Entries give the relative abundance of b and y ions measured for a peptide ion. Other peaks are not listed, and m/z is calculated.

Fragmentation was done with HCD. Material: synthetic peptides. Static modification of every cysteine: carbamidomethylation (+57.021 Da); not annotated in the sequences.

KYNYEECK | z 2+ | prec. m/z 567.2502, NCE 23
[
307.143[333] [y2]
842.335[333] [y6]
1005.398[999] [y7]
]

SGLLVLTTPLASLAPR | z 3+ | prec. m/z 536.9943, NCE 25
[
145.061[40] [b2]
175.119[100] [y1]
258.145[849] [b3]
343.209[140] [y3]
371.229[370] [b4]
412.753[999] [y8++]
456.293[120] [y4]
463.277[130] [y9++]
470.297[240] [b5]
513.801[110] [y10++]
543.325[110] [y5]
570.343[120] [y11++]
583.381[100] [b6]
614.362[260] [y6]
619.877[160] [y12++]
676.419[90] [y13++]
684.429[90] [b7]
727.446[120] [y7]
824.499[779] [y8]
925.547[90] [y9]
1026.594[120] [y10]
]

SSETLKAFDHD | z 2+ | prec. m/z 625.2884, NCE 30
[
134.045[250] [y1]
175.071[390] [b2]
271.104[859] [y2]
304.114[210] [b3]
366.669[70] [y6++]
386.131[320] [y3]
405.162[529] [b4]
423.211[40] [y7++]
473.735[420] [y8++]
518.246[180] [b5]
533.199[270] [y4]
538.256[440] [y9++]
558.770[539] [b10++]
581.772[529] [y10++]
604.236[909] [y5]
646.341[40] [b6]
717.378[230] [b7]
732.331[999] [y6]
845.415[519] [y7]
864.446[120] [b8]
946.463[430] [y8]
979.473[460] [b9]
1075.505[160] [y9]
]

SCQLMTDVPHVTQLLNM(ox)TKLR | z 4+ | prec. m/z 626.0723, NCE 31
[
175.119[120] [y1]
248.070[649] [b2]
288.203[60] [y2]
332.694[20] [y5++]
376.129[330] [b3]
389.716[60] [y6++]
416.298[60] [y3]
446.258[50] [y7++]
489.213[150] [b4]
490.613[100] [y12+++]
502.800[30] [y8++]
517.346[100] [y4]
522.964[300] [y13+++]
555.987[100] [y14+++]
566.829[30] [y9++]
594.329[50] [y15+++]
617.353[130] [y10++]
620.253[20] [b5]
628.012[170] [y16+++]
664.381[90] [y5]
666.887[140] [y11++]
671.692[170] [y17+++]
709.387[40] [y18+++]
735.417[140] [y12++]
778.424[270] [y6]
783.943[999] [y13++]
805.417[10] [y20+++]
833.477[130] [y14++]
890.991[150] [y15++]
891.508[280] [y7]
941.514[320] [y16++]
1004.592[70] [y8]
1007.035[180] [y17++]
1132.651[50] [y9]
1233.698[130] [y10]
1332.767[50] [y11]
1566.878[20] [y13]
]

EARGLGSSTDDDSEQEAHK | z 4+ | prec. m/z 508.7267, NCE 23
[
147.113[38] [y1]
306.659[38] [y5++]
336.177[38] [b7++]
355.209[57] [y3]
357.188[19] [b3]
414.696[94] [y7++]
425.509[207] [y11+++]
454.520[207] [y12+++]
472.209[113] [y8++]
483.531[75] [y13+++]
484.251[57] [y4]
487.731[19] [b10++]
527.294[113] [b5]
529.723[283] [y9++]
584.315[170] [b6]
587.236[999] [y10++]
611.273[57] [y17+++]
612.310[75] [y5]
629.265[57] [b18+++]
634.952[19] [y18+++]
637.760[942] [y11++]
671.347[132] [b7]
681.276[754] [y12++]
724.792[189] [y13++]
741.353[75] [y6]
753.303[170] [y14++]
758.379[75] [b8]
828.385[38] [y7]
943.412[38] [y8]
1058.438[19] [y9]
]

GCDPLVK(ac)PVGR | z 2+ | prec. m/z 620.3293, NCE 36
[
175.119[70] [y1]
218.059[130] [b2]
232.140[90] [y2]
331.209[20] [y3]
333.086[130] [b3]
349.221[20] [y6++]
405.763[30] [y7++]
428.262[789] [y4]
430.139[40] [b4]
454.290[240] [y8++]
543.223[40] [b5]
598.367[719] [y5]
642.292[40] [b6]
697.436[669] [y6]
810.520[250] [y7]
812.397[20] [b7]
907.572[999] [y8]
1022.599[170] [y9]
]

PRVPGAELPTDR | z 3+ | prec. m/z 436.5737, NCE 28
[
175.119[70] [y1]
244.627[320] [y4++]
254.161[20] [b2]
289.674[50] [b6++]
290.146[10] [y2]
301.169[30] [y5++]
353.230[30] [b3]
354.195[160] [b7++]
391.194[90] [y3]
410.737[40] [b8++]
488.246[999] [y4]
507.304[70] [b5]
578.341[160] [b6]
601.330[90] [y5]
707.383[659] [b7]
730.373[30] [y6]
820.468[80] [b8]
]

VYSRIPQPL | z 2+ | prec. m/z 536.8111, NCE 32
[
132.102[10] [y1]
229.155[999] [y2]
263.139[50] [b2]
310.182[20] [b5++]
358.708[40] [b6++]
422.737[50] [b7++]
454.266[20] [y4]
506.272[110] [b4]
619.356[150] [b5]
716.409[30] [b6]
723.451[20] [y6]
810.483[350] [y7]
844.468[959] [b7]
973.547[120] [y8]
]

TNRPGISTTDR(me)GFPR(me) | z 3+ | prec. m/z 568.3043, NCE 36
[
189.135[160] [y1]
216.098[80] [b2]
286.187[70] [y2]
330.701[410] [y5++]
372.199[220] [b3]
388.214[10] [y6++]
433.256[20] [y3]
438.738[20] [y7++]
489.262[20] [y8++]
490.277[240] [y4]
526.273[70] [b5]
532.778[90] [y9++]
589.320[30] [y10++]
607.318[50] [b11++]
617.831[180] [y11++]
635.829[50] [b12++]
639.357[70] [b6]
666.357[999] [y12++]
709.363[140] [b13++]
726.389[50] [b7]
757.889[30] [b14++]
827.437[50] [b8]
928.485[20] [b9]
1043.512[130] [b10]
]

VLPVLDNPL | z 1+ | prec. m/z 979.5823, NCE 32
[
213.160[240] [b2]
229.155[789] [y2]
310.213[999] [b3]
343.198[200] [y3]
409.281[310] [b4]
522.365[140] [b5]
637.392[100] [b6]
751.435[110] [b7]
767.430[659] [y7]
]

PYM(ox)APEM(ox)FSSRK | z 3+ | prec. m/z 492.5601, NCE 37
[
147.113[232] [y1]
239.143[40] [y4++]
261.123[323] [b2]
303.214[40] [y2]
312.677[71] [y5++]
386.195[111] [y6++]
390.246[232] [y3]
408.159[666] [b3]
477.278[939] [y4]
479.196[999] [b4]
499.242[323] [y8++]
534.761[111] [y9++]
576.249[91] [b5]
624.346[969] [y5]
705.291[363] [b6]
771.382[192] [y6]
900.424[91] [y7]
997.477[182] [y8]
1068.514[81] [y9]
]

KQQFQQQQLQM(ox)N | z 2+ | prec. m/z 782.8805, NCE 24
[
133.061[22] [y1]
257.161[76] [b2]
280.096[999] [y2]
385.219[217] [b3]
408.155[695] [y3]
458.735[22] [b7++]
521.239[402] [y4]
522.765[119] [b8++]
532.288[239] [b4]
579.307[185] [b9++]
643.336[391] [b10++]
649.297[228] [y5]
660.346[391] [b5]
716.854[815] [b11++]
777.356[206] [y6]
788.405[413] [b6]
905.415[185] [y7]
916.464[423] [b7]
1033.473[119] [y8]
1044.522[576] [b8]
1157.606[869] [b9]
1180.542[54] [y9]
1285.665[445] [b10]
1308.600[33] [y10]
]

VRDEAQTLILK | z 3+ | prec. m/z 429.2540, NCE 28
[
147.113[300] [y1]
187.144[100] [y3++]
243.686[30] [y4++]
250.627[140] [b4++]
256.177[60] [b2]
260.197[470] [y2]
286.145[170] [b5++]
294.210[30] [y5++]
350.175[60] [b6++]
371.204[130] [b3]
373.281[410] [y3]
400.698[60] [b7++]
486.365[340] [y4]
500.246[999] [b4]
571.283[769] [b5]
587.413[729] [y5]
593.843[10] [y10++]
699.342[240] [b6]
715.471[140] [y6]
800.390[100] [b7]
913.474[40] [b8]
1026.558[20] [b9]
]